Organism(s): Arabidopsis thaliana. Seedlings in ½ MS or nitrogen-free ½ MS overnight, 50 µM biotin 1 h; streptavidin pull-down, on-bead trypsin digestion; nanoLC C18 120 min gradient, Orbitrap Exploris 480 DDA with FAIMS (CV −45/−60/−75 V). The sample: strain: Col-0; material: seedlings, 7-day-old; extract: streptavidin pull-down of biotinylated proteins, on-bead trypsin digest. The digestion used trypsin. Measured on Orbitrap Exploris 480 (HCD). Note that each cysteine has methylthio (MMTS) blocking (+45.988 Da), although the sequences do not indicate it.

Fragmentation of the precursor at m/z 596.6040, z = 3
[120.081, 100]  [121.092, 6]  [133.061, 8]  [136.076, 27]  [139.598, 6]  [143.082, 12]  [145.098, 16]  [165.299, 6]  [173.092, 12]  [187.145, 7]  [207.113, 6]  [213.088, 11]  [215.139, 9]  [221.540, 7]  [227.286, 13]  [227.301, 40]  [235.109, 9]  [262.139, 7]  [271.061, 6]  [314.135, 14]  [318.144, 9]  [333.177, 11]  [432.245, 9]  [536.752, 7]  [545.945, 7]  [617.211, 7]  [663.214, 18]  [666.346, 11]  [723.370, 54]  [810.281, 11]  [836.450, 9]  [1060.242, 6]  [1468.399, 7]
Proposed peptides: {"AAPDTCAEFLGSFVADK": "highly likely, 90%"}
Precursor error: -0.2 ppm
Bond coverage: 7 of 16
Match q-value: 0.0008
Precursor neutral mass: 1786.790 Da
Residues the ladder does not order: P3-F9, S12-F13, D16-K17
Annotated peaks:
y2: 262.139
y3: 333.177
y4: 432.245
y6: 666.346
y7: 723.370
y8: 836.450
b2: 143.082
SF-CO internal: 207.113
PD internal: 213.088
SF internal: 235.109
PDT internal: 314.135
PDTCAE internal: 663.214
imm. F: 120.081